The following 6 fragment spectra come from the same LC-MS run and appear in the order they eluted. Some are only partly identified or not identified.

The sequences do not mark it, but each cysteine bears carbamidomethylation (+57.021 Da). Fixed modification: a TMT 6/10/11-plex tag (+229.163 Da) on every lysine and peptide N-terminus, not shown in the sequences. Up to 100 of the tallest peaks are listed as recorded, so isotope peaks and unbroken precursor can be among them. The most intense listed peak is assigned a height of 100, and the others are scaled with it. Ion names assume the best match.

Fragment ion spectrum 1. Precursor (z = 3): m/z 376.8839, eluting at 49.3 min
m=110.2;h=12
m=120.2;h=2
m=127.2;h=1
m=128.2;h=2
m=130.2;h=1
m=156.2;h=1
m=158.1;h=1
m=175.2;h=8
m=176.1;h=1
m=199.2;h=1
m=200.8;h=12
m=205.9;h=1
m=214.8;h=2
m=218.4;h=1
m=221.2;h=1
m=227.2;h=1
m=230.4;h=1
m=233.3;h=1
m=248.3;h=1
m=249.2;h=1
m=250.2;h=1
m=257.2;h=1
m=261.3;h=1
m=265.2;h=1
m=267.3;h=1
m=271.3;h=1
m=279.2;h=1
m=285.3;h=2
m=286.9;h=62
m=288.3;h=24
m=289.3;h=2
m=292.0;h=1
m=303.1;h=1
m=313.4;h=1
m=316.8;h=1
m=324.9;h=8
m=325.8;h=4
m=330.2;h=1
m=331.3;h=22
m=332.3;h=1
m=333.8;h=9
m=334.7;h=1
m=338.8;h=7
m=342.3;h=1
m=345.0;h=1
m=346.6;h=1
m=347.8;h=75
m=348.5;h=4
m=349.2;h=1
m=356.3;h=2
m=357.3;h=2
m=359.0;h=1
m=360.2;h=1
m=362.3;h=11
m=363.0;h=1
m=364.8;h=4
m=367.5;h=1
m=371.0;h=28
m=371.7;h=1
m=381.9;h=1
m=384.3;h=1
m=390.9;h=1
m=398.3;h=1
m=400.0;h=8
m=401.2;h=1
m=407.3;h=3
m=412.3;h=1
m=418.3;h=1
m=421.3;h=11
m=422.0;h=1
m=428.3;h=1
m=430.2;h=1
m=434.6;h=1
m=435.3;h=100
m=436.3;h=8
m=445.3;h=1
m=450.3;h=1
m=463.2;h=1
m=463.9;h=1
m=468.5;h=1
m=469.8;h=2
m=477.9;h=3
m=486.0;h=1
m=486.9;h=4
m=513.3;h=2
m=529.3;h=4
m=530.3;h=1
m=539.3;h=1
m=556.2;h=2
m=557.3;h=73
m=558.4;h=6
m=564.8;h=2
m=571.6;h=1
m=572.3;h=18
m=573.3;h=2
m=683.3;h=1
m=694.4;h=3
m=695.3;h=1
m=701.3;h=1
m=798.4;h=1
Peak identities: 110.2 [immonium H], 120.2 [immonium F], 175.2 [y1], 286.9 [y4^2], 288.3 [y2], 331.3 [b1], 338.8 [b4-H2O^2], 347.8 [b4^2], 371.0 [parent-H2O^3], 400.0 [y6^2], 421.3 [b5^2], 435.3 [y3], 436.3 [y3+i], 477.9 [b6^2], 529.3 [a3], 557.3 [b3], 558.4 [b3+i], 572.3 [y4], 573.3 [y4+i], 694.4 [b4], 695.3 [b4+i]
Suggested sequence: TPEHFIR
Certainty: very strong, 99%
Not ruled out: none found
Formula: C49[13C]4H82N13[15N]O13 | Precursor mass error: +0.7 ppm | Explained intensity: 79% | Bonds covered: 5 of 6

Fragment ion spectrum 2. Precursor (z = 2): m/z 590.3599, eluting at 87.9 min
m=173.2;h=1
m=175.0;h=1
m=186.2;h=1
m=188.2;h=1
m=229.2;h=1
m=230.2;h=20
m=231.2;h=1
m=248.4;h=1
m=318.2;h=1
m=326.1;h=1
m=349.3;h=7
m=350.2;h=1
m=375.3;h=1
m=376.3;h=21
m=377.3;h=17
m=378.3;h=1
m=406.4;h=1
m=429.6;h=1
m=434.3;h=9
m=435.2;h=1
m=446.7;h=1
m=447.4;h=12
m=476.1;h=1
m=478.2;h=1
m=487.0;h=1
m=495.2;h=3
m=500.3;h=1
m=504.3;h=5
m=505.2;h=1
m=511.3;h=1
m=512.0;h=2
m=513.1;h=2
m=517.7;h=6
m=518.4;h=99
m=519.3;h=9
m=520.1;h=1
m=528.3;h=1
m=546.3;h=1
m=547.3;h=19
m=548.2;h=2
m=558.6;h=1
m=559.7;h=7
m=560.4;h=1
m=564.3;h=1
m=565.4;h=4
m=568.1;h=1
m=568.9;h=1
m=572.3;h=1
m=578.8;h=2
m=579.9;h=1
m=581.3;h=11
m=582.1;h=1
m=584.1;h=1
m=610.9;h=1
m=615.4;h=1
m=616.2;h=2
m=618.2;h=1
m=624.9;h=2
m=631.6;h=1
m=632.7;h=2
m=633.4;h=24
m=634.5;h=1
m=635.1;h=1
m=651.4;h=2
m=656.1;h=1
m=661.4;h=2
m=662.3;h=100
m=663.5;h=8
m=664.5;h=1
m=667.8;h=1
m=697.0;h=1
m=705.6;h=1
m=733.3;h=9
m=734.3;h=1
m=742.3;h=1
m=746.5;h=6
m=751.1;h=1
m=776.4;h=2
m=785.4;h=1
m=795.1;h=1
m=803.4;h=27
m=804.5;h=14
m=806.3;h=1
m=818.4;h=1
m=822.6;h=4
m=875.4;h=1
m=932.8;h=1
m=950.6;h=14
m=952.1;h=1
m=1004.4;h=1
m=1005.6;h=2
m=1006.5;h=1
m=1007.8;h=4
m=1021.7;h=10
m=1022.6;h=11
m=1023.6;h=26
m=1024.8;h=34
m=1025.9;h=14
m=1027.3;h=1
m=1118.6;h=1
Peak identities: 349.3 [a1], 376.3 [y1], 377.3 [b1], 378.3 [b1+i], 434.3 [b2], 435.2 [b2+i], 447.4 [y2], 518.4 [y3], 547.3 [b3], 548.2 [b3+i], 581.3 [parent-H2O^2], 633.4 [y4], 634.5 [y4+i], 662.3 [b4], 663.5 [b4+i], 746.5 [y5], 803.4 [y6], 804.5 [b6]
Suggested sequence: FGLDAAK
Certainty: very strong, 99%
Not ruled out: none found
Formula: C49[13C]8H92N10[15N]2O14 | Precursor mass error: -1.1 ppm | Explained intensity: 61% | Bonds covered: 6 of 6

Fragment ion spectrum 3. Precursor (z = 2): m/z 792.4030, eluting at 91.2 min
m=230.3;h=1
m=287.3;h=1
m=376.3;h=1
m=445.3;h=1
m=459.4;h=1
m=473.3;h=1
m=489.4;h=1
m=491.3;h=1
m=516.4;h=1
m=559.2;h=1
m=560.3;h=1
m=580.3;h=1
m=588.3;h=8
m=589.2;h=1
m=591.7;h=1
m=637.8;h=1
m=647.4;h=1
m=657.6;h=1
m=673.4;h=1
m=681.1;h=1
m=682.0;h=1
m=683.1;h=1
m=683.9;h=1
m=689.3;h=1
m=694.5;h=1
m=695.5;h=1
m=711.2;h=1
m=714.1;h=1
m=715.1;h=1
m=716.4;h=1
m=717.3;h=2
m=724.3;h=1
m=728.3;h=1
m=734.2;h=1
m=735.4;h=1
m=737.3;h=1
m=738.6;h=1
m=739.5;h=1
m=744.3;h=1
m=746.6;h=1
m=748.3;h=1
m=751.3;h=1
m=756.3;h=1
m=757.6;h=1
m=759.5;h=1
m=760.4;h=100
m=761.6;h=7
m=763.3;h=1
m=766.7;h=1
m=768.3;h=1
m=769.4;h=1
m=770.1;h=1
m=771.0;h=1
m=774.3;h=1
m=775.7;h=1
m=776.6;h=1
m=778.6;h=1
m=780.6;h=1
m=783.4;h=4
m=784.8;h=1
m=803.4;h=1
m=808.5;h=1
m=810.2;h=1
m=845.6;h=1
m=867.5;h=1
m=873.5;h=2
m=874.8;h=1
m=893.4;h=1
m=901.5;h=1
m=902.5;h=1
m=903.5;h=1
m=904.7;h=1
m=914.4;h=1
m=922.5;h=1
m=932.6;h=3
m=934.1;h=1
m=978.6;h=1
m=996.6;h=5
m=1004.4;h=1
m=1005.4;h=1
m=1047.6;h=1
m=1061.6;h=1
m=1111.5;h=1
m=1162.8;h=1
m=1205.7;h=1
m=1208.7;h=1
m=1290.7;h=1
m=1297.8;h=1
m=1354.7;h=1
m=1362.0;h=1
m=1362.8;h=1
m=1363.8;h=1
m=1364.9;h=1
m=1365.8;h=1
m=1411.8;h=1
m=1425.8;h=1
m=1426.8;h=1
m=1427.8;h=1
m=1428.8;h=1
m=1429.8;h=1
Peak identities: 588.3 [b3], 589.2 [b3+i], 717.3 [b4], 783.4 [parent-H2O^2], 996.6 [y7]
Suggested sequence: GWDEGVMGM[Oxidation]K
Certainty: moderate, 80%
Not ruled out: GWDEGVM[Oxidation]GMK [very weak, 5%]
Same sequence; the site is what is uncertain.

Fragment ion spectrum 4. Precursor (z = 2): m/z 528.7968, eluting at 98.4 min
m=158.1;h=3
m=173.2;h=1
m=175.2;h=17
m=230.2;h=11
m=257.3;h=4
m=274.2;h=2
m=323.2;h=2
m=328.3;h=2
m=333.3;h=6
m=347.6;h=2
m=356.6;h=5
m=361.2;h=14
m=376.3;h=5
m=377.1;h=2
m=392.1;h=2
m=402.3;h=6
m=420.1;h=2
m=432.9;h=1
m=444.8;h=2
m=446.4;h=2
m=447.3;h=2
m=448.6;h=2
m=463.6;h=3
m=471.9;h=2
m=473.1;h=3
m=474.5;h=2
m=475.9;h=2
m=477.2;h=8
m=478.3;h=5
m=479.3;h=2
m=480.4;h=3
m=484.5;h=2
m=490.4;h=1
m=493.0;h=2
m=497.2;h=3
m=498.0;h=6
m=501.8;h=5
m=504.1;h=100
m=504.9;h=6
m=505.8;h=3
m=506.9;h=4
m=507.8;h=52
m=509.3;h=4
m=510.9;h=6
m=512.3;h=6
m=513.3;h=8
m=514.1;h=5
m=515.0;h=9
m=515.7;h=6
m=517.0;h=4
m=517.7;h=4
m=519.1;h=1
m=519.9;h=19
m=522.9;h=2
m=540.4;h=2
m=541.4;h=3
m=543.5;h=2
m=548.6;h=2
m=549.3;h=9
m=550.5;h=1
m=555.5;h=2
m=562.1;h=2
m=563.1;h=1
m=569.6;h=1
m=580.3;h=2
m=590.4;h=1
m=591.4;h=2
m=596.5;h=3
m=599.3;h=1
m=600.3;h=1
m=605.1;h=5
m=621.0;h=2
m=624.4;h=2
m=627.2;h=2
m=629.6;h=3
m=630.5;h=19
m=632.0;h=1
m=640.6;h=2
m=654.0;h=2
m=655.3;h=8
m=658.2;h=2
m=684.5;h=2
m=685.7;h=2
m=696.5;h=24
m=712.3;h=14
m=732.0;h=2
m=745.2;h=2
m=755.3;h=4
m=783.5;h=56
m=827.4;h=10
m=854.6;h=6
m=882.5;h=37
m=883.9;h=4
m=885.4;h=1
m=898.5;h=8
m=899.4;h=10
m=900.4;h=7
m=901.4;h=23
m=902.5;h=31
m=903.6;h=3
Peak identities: 158.1 [y1-NH3], 175.2 [y1], 328.3 [y3-NH3], 333.3 [a1], 361.2 [b1], 402.3 [y4], 480.4 [a2], 519.9 [parent-H2O^2], 549.3 [y5], 655.3 [b3], 696.5 [y6], 712.3 [b4], 783.5 [b5], 882.5 [b6]
Suggested sequence: MFFGAVR
Certainty: very strong, 98%
Not ruled out: none found
Formula: C47[13C]4H78N11[15N]O10S | Precursor mass error: +0.1 ppm | Explained intensity: 30% | Bonds covered: 6 of 6

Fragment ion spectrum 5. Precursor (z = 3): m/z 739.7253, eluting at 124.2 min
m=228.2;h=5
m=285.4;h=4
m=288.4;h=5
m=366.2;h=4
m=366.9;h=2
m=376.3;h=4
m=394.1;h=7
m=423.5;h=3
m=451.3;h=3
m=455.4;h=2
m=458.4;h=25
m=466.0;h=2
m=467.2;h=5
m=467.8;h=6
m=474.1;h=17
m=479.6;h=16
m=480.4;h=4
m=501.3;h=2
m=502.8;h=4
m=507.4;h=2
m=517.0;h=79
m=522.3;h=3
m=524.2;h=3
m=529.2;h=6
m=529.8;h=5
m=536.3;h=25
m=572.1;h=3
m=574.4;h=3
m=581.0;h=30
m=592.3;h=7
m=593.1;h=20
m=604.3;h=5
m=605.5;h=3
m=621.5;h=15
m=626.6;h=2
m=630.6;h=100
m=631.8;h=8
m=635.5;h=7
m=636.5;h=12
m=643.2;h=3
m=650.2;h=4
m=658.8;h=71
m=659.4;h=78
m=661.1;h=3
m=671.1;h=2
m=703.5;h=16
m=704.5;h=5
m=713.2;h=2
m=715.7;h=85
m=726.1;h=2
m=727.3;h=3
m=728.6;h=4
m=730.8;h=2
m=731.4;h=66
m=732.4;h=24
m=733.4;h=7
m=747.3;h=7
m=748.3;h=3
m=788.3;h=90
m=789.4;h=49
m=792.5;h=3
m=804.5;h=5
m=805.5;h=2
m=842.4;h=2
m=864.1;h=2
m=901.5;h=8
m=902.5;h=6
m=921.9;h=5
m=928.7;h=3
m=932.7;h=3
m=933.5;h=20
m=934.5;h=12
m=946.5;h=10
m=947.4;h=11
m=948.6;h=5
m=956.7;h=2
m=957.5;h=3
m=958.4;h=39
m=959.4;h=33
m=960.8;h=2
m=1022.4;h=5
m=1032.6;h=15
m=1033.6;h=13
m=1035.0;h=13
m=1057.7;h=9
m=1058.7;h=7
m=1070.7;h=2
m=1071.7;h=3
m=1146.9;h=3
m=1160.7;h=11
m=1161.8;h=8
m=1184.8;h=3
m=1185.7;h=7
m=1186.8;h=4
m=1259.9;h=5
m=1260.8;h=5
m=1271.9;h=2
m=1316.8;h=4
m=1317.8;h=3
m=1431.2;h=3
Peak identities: 288.4 [y2], 474.1 [y4], 479.6 [y9^2], 517.0 [b8^2], 581.0 [b9^2], 593.1 [y11^2], 604.3 [b4], 621.5 [b10-H2O^2], 630.6 [b10^2], 658.8 [b11^2], 703.5 [b5], 704.5 [b5+i], 715.7 [b12^2], 731.4 [y6], 732.4 [y6+i], 788.3 [y7], 789.4 [y7+i], 804.5 [b6], 805.5 [b6+i], 901.5 [y8], 933.5 [b7], 934.5 [b7+i], 958.4 [y9], 1032.6 [b8], 1057.7 [y10], 1058.7 [y10+i], 1160.7 [b9], 1161.8 [b9+i], 1185.7 [y11], 1186.8 [y11+i], 1316.8 [b11], 1317.8 [b11+i]
Suggested sequence: MGSVVTEVQVGLGPCGELR
Certainty: very strong, 99%
Not ruled out: none found
Formula: C91[13C]4H162N25[15N]O30S2 | Precursor mass error: +2.0 ppm | Explained intensity: 66% | Bonds covered: 12 of 18

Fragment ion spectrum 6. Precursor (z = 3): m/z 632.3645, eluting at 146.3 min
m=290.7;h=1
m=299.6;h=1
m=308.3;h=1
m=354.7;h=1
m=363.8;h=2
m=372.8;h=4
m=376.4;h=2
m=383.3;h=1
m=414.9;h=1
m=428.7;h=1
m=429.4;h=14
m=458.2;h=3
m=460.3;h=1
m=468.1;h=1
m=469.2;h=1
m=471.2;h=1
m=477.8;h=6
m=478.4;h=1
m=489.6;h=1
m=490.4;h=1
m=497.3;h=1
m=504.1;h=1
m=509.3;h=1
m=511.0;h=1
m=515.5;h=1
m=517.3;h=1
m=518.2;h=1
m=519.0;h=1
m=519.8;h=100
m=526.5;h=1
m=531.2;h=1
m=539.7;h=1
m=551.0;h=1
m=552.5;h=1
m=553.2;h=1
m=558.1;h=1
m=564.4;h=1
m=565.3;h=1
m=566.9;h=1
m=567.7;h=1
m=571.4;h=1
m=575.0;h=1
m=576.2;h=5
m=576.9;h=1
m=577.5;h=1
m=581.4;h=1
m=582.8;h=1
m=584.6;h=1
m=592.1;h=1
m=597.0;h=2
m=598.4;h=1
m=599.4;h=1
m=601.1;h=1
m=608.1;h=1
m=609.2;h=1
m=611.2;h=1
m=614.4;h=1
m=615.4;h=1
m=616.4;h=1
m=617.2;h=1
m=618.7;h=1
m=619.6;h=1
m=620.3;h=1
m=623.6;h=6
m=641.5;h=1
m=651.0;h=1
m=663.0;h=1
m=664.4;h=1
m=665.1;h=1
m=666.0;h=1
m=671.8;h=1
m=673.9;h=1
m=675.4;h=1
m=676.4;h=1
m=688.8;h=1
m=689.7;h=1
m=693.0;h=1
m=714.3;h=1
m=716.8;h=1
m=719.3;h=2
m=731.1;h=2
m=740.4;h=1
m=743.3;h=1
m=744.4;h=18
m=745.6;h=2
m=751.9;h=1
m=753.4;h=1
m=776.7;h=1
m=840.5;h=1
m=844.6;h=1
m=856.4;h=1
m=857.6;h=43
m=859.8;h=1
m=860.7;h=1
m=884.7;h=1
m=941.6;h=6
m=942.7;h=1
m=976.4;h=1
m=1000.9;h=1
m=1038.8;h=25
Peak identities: 372.8 [b5^2], 429.4 [b6^2], 458.2 [y3], 477.8 [b7^2], 519.8 [y8^2], 576.2 [y9^2], 719.3 [b11^2], 744.4 [b5], 745.6 [b5+i], 857.6 [b6], 941.6 [y7], 942.7 [y7+i], 1038.8 [y8]
Suggested sequence: LATTQLPPLCLPWR
Certainty: strong, 90%
Not ruled out: none found
Formula: C85[13C]4H144N21[15N]O21S | Precursor mass error: +0.8 ppm | Explained intensity: 76% | Bonds covered: 4 of 13

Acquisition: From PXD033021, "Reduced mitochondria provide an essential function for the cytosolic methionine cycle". Species of origin: Paratrimastix pyriformis. The study maps the subcellular proteome of the free-living anaerobic flagellate Paratrimastix pyriformis, which has reduced mitochondria, using LOPIT. Differential centrifugation fractions were TMT-labelled, pooled into one multiplex and split into high-pH reversed-phase fractions, to assign proteins to organelles including those of one-carbon folate metabolism. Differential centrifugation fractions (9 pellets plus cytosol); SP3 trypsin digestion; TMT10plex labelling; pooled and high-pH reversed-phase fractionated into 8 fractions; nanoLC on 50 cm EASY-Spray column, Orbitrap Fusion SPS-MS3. The sample: material: cells; tmt channels: differential centrifugation subcellular fractions (LOPIT). Protein cleavage by trypsin. Measured on Orbitrap Fusion (CID). The fragment scans are low resolution (about ±0.5 m/z).